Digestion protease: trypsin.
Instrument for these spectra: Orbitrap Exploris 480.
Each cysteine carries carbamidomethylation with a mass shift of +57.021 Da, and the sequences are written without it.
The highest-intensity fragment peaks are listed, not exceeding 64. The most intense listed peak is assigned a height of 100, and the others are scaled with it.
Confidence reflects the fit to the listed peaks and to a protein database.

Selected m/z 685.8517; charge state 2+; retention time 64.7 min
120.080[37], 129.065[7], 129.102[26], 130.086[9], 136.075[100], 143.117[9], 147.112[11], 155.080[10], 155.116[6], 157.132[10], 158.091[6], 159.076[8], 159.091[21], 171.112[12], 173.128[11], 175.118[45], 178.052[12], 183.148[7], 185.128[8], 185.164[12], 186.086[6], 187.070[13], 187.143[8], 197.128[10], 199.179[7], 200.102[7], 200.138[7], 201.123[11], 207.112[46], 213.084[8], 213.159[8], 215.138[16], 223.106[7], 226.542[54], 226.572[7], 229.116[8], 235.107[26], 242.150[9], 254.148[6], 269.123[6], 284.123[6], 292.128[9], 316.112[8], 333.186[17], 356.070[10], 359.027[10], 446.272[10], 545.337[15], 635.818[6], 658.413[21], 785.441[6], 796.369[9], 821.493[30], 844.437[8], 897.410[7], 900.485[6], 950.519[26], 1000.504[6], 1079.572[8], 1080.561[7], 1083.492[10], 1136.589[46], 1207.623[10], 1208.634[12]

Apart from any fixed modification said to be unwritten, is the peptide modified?
Negative.

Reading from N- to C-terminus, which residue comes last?
Arginine, R.

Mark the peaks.
129.065 [int. AG]; 136.075 [imm. Y]; 158.091 [y1-NH3]; 159.076 [int. SA]; 173.128 [int. LS-CO]; 175.118 [y1]; 185.164 [int. LV-CO]; 187.070 [int. GE]; 201.123 [int. LS]; 207.112 [a2]; 213.159 [int. LV]; 235.107 [b2]; 292.128 [b3]; 316.112 [int. GEE]; 333.186 [y3]; 446.272 [y4]; 545.337 [y5]; 658.413 [y6]; 821.493 [y7]; 950.519 [y8]; 1079.572 [y9]; 1136.589 [y10]; 1207.623 [y11]; 1208.634 [y11 13C]

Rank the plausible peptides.
YAGEEYLVLSAR (99%)